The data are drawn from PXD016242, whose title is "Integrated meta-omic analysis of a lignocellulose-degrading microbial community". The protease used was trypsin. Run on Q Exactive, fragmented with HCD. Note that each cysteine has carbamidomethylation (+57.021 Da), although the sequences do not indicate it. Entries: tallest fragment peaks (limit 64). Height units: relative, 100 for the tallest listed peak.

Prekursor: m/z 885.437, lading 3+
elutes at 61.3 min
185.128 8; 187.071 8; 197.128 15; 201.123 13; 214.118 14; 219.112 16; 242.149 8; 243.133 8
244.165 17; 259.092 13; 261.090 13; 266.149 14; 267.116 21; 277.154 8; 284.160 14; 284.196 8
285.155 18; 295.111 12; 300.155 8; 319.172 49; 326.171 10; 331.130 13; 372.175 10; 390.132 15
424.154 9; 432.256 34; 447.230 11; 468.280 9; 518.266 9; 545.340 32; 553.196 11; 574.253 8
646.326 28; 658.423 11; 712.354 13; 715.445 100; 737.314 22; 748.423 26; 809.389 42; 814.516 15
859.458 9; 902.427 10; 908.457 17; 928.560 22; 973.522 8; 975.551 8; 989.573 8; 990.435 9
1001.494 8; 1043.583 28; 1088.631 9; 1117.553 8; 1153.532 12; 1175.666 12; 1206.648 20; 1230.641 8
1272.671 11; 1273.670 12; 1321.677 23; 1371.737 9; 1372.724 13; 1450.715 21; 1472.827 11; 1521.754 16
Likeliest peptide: YMEELAPVSLAEDYDNVGLLIGSR
Reliability: 0.99
Other contenders: nothing close
Mods: none
Chemical formula: C117H184N28O40S
Share of listed intensity explained: 59%
Bond coverage: 16 of 23
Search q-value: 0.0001
Protein: GTP cyclohydrolase 1 type 2 homolog (Cthe_0892, A3DDU7)
Location: 11-34
Protein's organism: Acetivibrio thermocellus
Matched peaks:
m/z 185.128: LA internal
m/z 197.128: PV internal
m/z 201.123: SL internal
m/z 214.118: NV internal
m/z 243.133: EL internal
m/z 259.092: EE internal
m/z 261.090: ME internal
m/z 266.149: PVS-H2O internal
m/z 267.116: a2
m/z 284.160: PVS internal
m/z 284.196: GLL internal
m/z 295.111: b2
m/z 319.172: y3
m/z 372.175: EEL internal
m/z 390.132: MEE internal
m/z 424.154: b3
m/z 432.256: y4
m/z 468.280: PVSLA internal
m/z 545.340: y5
m/z 553.196: b4
m/z 658.423: y6
m/z 715.445: y7
m/z 737.314: b6
m/z 814.516: y8
m/z 928.560: y9
m/z 1043.583: y10
m/z 1206.648: y11
m/z 1321.677: y12
m/z 1450.715: y13
m/z 1521.754: y14